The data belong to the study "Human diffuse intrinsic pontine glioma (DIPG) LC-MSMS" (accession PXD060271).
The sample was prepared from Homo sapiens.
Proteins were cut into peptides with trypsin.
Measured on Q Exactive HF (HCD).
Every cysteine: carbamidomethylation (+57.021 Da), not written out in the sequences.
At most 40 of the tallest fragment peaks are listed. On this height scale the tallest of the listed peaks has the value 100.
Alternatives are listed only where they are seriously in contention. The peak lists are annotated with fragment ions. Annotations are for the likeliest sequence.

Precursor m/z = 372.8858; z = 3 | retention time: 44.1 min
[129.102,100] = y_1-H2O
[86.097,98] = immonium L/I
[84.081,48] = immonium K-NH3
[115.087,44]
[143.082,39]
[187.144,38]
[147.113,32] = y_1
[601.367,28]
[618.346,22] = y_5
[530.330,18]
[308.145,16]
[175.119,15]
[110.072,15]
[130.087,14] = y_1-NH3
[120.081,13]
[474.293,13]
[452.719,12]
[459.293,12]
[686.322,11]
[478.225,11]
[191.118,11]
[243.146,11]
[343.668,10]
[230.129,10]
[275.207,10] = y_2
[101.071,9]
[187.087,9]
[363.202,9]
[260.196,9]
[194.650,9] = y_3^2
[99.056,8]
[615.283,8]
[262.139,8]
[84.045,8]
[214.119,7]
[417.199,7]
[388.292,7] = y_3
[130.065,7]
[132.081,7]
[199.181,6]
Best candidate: LKAWN(+0.98)DIKK 0.95
Mods: deamidation on N5 | Chemical formula: C52H85N13O14 | Theoretical neutral mass: 1115.6339 Da | Bonds covered: 4 of 8 | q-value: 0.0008 | Protein: Large ribosomal subunit protein uL4 (RPL4, P36578) | Species: Homo sapiens | Neutral mass: 1115.636 Da | Residues whose order the peaks leave open: L1-W4, N5-D6